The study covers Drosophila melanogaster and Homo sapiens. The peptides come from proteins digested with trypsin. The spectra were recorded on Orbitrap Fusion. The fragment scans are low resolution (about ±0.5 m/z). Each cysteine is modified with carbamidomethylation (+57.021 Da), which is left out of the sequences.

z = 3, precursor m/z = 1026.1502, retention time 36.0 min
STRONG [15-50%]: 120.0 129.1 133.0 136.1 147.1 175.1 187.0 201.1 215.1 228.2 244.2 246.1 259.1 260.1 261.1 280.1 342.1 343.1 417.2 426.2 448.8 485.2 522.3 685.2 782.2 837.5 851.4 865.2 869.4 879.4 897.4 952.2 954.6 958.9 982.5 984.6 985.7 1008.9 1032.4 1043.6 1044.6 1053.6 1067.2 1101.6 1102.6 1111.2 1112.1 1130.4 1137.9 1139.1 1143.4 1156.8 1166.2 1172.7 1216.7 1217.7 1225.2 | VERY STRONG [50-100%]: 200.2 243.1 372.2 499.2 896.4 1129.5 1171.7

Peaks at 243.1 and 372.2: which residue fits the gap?
They sit 129.1 apart, and that matches glutamate (E) (residue mass 129.0).

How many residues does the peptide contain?
Number of residues: 26.

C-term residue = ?
Arginine, R.

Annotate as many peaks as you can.
896.4 [y8], 243.1 [b2], 372.2 [b3], 499.2 [y4], 120.0 [imm F], 1043.6 [y9], 343.1 [y6++], 215.1 [a2], 897.4 [y8 isotope], 1166.2 [y20++], 485.2 [b4], 1216.7 [y21++], 1044.6 [y9 isotope], 522.3 [y9++], 136.1 [imm Y], 1156.8 [y10], 1137.9 [y19++], 175.1 [y1], 448.8 [y8++]

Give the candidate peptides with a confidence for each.
IEELCTGAAYCQFMDMLFPNSVPVKR
Conf.: near certain

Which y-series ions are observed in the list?
y1, y4, y6, y8, y9, y10, y19, y20 and y21.

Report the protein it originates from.
MIP15933p (Eb1-RA, D3DMK3, Drosophila melanogaster), residues 62 to 87 (shared; other genes: 1).

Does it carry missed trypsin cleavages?
The missed-cleavage count is 1, with no cut after K25.

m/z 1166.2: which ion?
The peak at m/z 1166.2 belongs to y20++, i.e. the last 20 residues (GAAYCQFMDMLFPNSVPVKR), charge 2+.